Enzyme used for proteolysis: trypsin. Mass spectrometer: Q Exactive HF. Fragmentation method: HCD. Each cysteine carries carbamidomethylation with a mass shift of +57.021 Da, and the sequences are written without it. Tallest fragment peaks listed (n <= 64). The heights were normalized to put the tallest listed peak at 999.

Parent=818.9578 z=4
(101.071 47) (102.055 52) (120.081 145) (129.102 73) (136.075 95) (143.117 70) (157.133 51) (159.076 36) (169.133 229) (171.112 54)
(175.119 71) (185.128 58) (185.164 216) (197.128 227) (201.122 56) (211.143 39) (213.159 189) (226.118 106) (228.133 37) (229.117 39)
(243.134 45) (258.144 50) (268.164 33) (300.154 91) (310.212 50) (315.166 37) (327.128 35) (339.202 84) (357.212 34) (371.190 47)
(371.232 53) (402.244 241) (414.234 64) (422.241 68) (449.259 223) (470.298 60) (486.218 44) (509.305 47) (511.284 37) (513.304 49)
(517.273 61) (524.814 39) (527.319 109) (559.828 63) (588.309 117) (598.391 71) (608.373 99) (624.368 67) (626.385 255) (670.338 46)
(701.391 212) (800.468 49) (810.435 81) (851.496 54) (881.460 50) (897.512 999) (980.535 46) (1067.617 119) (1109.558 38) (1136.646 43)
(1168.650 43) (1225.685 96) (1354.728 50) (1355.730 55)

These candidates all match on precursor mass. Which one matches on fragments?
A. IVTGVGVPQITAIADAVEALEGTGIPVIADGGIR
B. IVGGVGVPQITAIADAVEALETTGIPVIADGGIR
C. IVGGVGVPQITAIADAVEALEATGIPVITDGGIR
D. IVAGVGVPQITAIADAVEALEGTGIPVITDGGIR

Final answer: A, IVTGVGVPQITAIADAVEALEGTGIPVIADGGIR.

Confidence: near certain, 99%
What each peak is:
m/z 101.071: imm. Q
m/z 102.055: imm. E
m/z 143.117: AV-CO internal
m/z 157.133: AI-CO internal
m/z 159.076: TG internal
m/z 169.133: VP-CO internal
m/z 171.112: AV internal
m/z 175.119: y1
m/z 185.128: AI internal
m/z 185.164: a2
m/z 197.128: VP internal
m/z 201.122: VT internal
m/z 211.143: IP internal
m/z 213.159: b2
m/z 226.118: PQ internal
m/z 228.133: GGI internal
m/z 229.117: VE internal
m/z 243.134: LE internal
m/z 258.144: VTG internal
m/z 268.164: GIP internal
m/z 300.154: IAD internal
m/z 310.212: IPV internal
m/z 315.166: TGVG internal
m/z 339.202: PQI internal
m/z 357.212: VTGV internal
m/z 371.190: AIAD internal
m/z 371.232: b4
m/z 402.244: y4
m/z 414.234: QITA internal
m/z 449.259: y9²⁺
m/z 470.298: b5
m/z 509.305: b6-H2O
m/z 511.284: PQITA internal
m/z 517.273: y5
m/z 527.319: b6
m/z 588.309: y6
m/z 598.391: a7
m/z 608.373: b7-H2O
m/z 624.368: PQITAI internal
m/z 626.385: b7
m/z 701.391: y7
m/z 851.496: b9
m/z 897.512: y9
m/z 1067.617: y11
m/z 1225.685: y13
m/z 1354.728: y14
m/z 1355.730: y14 13C